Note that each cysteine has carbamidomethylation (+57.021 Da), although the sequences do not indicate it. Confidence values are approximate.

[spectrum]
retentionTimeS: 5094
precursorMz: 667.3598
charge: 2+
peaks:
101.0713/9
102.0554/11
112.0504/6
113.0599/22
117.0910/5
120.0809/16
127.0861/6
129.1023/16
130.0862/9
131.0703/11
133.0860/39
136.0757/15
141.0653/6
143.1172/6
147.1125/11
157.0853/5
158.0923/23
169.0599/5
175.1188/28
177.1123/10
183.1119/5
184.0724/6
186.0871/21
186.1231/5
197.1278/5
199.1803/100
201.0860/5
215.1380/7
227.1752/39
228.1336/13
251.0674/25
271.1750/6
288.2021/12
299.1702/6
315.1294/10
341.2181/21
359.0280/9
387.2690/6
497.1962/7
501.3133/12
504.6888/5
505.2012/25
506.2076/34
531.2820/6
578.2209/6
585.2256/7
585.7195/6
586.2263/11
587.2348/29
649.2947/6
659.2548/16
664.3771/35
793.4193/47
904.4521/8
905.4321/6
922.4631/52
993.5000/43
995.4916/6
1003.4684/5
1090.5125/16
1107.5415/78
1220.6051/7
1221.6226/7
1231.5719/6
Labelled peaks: 175.1188 y1; 288.2021 y2; 387.2690 y3; 501.3133 y4; 664.3771 y5; 793.4193 y6; 922.4631 y7; 993.5000 y8; 1107.5415 y9; 227.1752 b2; 341.2181 b3; 158.0923 y1-NH3; 271.1750 y2-NH3; 904.4521 y7-H2O; 905.4321 y7-NH3; 1090.5125 y9-NH3; 199.1803 a2; 186.0871 int NA; 201.0860 int AE; 228.1336 int LN; 299.1702 int LNA; 315.1294 int NAE; 102.0554 imm(E); 136.0757 imm(Y)
Assignment: LLNAEEYNVLR
Reliability: 99%
Alternatives: none close
Mods: none; Formula: C59H96N16O19; Mass error: +1.0 ppm; Bonds covered: 9 of 10; Source protein: Peptide-methionine (R)-S-oxide reductase (D9Q98_001625, A0A9D4TVA9); Organism: Chlorella vulgaris; Observed mass: 1332.705 Da

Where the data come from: Taxonomy: Chlorella vulgaris. Pellets bead-homogenised in TRIS/NaCl/TCEP buffer with CHAPS rinse; acetone precipitation, TCEP reduction, iodoacetamide alkylation, trypsin digestion, C18 stage-tip desalting; nano-LC reversed-phase C18 245 min gradient on Q Exactive, DDA Top10 HCD, label-free. Experimental condition: material: whole cells; treatment: spark discharge; extract: pellet; time: directly processed. Protease used: trypsin. MS/MS on Q Exactive, fragmentation by HCD.